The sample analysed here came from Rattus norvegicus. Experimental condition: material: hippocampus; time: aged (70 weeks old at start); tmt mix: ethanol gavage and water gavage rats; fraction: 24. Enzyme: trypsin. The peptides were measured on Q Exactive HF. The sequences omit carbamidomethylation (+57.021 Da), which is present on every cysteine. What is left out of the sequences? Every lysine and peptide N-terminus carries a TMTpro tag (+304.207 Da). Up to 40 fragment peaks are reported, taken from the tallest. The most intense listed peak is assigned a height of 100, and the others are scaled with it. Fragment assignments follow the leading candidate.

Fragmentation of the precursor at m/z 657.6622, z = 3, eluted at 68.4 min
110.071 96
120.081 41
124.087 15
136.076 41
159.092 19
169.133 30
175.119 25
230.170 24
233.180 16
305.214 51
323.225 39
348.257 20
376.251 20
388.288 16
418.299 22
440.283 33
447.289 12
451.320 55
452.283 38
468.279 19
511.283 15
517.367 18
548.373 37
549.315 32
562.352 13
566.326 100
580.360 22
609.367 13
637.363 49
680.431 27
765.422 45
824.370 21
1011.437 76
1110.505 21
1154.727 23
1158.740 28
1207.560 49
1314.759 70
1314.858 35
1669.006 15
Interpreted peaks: 175.12 = y_1 +R | 549.32 = y_4 +FNI | 824.37 = y_6 +CD | 452.28 = b_1 +F | 566.33 = b_2 +N | 637.36 = b_3 +A | 765.42 = b_4 +Q | 609.37 = a_3 | 120.08 = immonium F | 305.21 = intact tag
Best hit: FNAQPVGECDFNIR, 0.99
PTMs: only the fixed ones; Molecular formula: C80[13C]7H132N22[15N]2O26S; Precursor error: +0.3 ppm; Explained intensity: 31%; Cleavages seen: 7 of 13; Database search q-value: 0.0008; Species: Rattus norvegicus; Neutral mass: 1969.965 Da; Residues whose order the peaks leave open: P5-E8, C9-D10, F11-I13